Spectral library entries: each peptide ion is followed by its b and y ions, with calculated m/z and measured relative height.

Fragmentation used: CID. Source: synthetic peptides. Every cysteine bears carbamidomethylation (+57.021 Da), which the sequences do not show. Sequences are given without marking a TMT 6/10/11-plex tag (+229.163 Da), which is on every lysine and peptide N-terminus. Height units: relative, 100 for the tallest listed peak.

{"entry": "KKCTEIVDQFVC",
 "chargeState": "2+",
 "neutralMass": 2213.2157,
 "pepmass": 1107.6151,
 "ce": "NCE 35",
 "mz_array": [587.428,668.271,724.449,773.983,831.497,880.423,895.526,944.686,969.060,1009.466,1018.594,1205.764,1334.807,1447.891,1546.959,1661.986],
 "intensity_array": [2,14,9,11,100,2,38,3,57,4,45,1,3,3,3,4],
 "ann": ["b1","y5","b6^2","b7^2","b8^2","y7","b9^2","b2","b10^2","y8","b11^2","b4","b5","b6","b7","b8"]}

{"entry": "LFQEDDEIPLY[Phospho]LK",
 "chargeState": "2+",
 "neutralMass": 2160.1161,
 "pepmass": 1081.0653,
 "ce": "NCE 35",
 "mz_array": [343.254,376.276,489.360,490.323,592.830,618.381,707.857,732.389,747.424,772.378,836.408,862.451,942.526,977.478,1055.610,1106.520,1219.604,1299.680,1316.657,1414.707,1429.741,1543.749,1671.808,1672.771,1785.855,1818.876],
 "intensity_array": [5,47,11,11,5,9,3,10,10,3,7,35,100,74,42,29,73,20,4,10,7,3,2,6,5,5],
 "ann": ["b1","y1","y2","b2","y7^2","b3","y9^2","y3","b4","y10^2","y11^2","b5","y5","b6","y6","b7","b8","y8","b9","y9","b10","y10","y11","b11","b12","y12"]}

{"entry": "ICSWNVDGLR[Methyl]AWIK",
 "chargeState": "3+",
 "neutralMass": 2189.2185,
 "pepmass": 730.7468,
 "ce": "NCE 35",
 "mz_array": [338.223,343.254,376.276,458.800,489.360,503.285,515.342,543.853,590.317,601.366,650.901,675.439,707.922,722.882,746.476,758.401,776.396,800.962,844.478,851.440,890.439,907.982,916.593,924.493,989.508,1086.698,1104.535,1161.556,1274.640],
 "intensity_array": [2,5,12,2,8,4,1,100,5,5,3,28,10,3,13,3,3,5,3,3,6,4,5,14,5,5,50,3,2],
 "ann": ["y3^2","b1","y1","y5^2","y2","b2","y6^2","y7^2","b3","y8^2","y9^2","y3","y10^2","b10^2","y4","b11^2","b4","y11^2","y12^2","b12^2","b5","b13^2","y5","y13^2","b6","y7","b7","b8","b9"]}

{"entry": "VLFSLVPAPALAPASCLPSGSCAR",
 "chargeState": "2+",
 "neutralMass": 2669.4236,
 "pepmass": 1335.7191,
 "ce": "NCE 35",
 "mz_array": [442.323,589.391,676.423,734.325,789.507,847.409,888.576,985.628,1007.440,1056.666,1094.472,1224.755,1262.562,1408.877,1446.683,1517.720,1614.773,1685.810,1782.863,1881.931,1937.113,1995.015],
 "intensity_array": [7,10,21,5,35,1,62,1,1,7,2,1,20,4,3,1,18,3,100,9,2,2],
 "ann": ["b2","b3","b4","y7","b5","y8","b6","b7","y9","b8","y10","b10","y12","b12","y14","y15","y16","y17","y18","y19","b17","y20"]}